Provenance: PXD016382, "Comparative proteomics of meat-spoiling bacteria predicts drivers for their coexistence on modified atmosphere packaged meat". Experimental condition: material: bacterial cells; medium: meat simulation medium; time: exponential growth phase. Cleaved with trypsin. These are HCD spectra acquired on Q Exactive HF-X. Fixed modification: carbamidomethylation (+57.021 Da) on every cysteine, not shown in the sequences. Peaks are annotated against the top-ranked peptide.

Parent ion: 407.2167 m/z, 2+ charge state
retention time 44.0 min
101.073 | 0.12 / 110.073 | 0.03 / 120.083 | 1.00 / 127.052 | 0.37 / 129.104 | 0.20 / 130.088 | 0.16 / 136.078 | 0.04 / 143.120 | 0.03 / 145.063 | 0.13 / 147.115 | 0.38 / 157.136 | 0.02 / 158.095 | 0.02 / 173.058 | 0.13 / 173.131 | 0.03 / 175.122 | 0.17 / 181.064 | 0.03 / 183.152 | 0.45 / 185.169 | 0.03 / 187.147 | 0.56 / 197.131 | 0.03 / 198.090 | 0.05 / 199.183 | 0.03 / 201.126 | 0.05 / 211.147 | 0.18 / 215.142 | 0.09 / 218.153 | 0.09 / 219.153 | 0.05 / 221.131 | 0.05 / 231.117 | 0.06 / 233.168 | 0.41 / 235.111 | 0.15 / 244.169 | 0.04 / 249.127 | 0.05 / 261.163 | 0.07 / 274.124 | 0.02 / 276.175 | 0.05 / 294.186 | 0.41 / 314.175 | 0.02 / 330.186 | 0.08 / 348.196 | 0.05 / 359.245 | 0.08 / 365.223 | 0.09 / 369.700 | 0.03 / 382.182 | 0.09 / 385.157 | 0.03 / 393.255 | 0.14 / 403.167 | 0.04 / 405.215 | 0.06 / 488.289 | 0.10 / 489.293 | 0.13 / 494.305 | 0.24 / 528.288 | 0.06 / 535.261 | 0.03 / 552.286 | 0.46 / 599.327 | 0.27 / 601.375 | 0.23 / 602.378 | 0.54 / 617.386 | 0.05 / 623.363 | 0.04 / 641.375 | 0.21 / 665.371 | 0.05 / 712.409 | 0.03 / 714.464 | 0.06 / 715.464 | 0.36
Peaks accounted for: 147.12 -> y1 | 294.19 -> y2 | 393.26 -> y3 | 494.31 -> y4 | 641.38 -> y5 | 173.06 -> b2 | 129.10 -> y1-H2O | 130.09 -> y1-NH3 | 276.18 -> y2-H2O | 623.36 -> y5-H2O | 369.70 -> y6-H2O(2+) | 403.17 -> b4-H2O | 145.06 -> a2 | 330.19 -> int. FTV-H2O | 348.20 -> int. FTV | 120.08 -> imm F
Proposed sequence: GDFTVFK
Estimated probability: 0.99
Mods: none
Matched intensity: 35%
Bonds covered: 5 of 6
Residues whose order the peaks leave open: G1-D2